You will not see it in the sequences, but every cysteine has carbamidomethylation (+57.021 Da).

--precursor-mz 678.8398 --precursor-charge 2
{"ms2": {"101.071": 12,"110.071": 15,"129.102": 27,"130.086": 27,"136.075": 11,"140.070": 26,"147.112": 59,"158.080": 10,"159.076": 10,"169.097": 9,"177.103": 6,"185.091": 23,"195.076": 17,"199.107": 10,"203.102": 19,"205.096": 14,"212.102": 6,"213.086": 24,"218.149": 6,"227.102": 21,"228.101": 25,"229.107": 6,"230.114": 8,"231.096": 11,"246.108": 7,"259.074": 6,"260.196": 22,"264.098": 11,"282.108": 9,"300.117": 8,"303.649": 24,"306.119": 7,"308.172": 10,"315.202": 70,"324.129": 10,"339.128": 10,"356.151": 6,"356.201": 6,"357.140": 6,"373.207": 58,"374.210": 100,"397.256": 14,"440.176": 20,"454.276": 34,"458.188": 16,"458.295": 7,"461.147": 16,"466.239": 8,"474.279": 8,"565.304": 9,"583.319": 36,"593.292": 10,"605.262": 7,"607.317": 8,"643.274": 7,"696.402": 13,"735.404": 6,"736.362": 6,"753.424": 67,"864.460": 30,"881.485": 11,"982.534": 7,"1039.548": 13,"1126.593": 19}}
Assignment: ETSGTQGIEGHLK, probability 99%
Mods: none
Molecular formula: C56H93N17O22
Precursor error: -2.3 ppm
Share of listed intensity explained: 50%
Backbone bonds with an ion: 11 of 12
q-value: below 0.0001
Source protein: Isoform 2 of NADH dehydrogenase [ubiquinone] flavoprotein 3, mitochondrial (NDUFV3, P56181-2)
Neutral mass: 1355.665 Da
Stretches of unproven order: E1-T2
Fragment annotation: 147.11 y1 | 260.20 y2 | 397.26 y3 | 454.28 y4 | 583.32 y5 | 696.40 y6 | 753.42 y7 | 881.49 y8 | 982.53 y9 | 1039.55 y10 | 1126.59 y11 | 231.10 b2 | 129.10 y1-H2O | 130.09 y1-NH3 | 565.30 y5-H2O | 735.40 y7-H2O | 864.46 y8-NH3 | 213.09 b2-H2O | 300.12 b3-H2O | 357.14 b4-H2O | 458.19 b5-H2O | 643.27 b7-H2O | 203.10 a2 | 159.08 int GT | 212.10 int TQ-H2O | 230.11 int TQ | 246.11 int TSG | 306.12 int EGH-H2O | 308.17 int GHL | 324.13 int EGH | 101.07 Imm-Q | 110.07 Imm-H

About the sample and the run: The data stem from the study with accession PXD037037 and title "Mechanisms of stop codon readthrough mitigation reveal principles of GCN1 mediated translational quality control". Species listed for the study: Caenorhabditis elegans and Homo sapiens. The digest was prepared with trypsin. Instrument: Q Exactive HF; fragmentation: HCD.